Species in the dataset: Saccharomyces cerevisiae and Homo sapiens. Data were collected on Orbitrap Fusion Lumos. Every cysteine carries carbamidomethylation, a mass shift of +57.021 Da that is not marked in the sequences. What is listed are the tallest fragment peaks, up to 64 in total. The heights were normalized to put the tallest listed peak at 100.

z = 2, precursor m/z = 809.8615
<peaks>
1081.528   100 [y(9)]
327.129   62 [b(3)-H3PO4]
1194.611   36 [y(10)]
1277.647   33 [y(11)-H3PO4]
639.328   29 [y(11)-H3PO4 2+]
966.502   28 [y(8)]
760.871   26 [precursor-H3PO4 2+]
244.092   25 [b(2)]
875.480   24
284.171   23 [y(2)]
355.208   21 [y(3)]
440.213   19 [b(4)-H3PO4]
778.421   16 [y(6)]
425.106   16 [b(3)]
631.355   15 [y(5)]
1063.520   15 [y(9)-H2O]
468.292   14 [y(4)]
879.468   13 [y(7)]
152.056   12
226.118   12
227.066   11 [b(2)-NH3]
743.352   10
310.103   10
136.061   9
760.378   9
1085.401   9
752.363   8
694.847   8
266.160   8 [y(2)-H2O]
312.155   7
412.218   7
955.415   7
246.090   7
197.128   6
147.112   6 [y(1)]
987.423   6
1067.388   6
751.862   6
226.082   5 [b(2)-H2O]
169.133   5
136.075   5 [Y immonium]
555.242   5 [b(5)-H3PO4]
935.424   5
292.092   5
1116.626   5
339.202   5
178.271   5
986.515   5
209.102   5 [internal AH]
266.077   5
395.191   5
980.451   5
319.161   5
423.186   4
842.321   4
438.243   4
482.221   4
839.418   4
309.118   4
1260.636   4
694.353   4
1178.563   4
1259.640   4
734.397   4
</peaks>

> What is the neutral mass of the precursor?
Using (m/z − 1.00728) × 2, the mass is 1617.708 Da.

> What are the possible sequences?
1. DQT(ph)IDSTFYLAHK, probability 99%

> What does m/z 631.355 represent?
m/z 631.355 is identified as y(5), representing the last 5 residues (YLAHK), charge 1+.

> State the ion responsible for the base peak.
At m/z 1081.528: y(9), corresponding to the last 9 residues (DSTFYLAHK), charge 1+.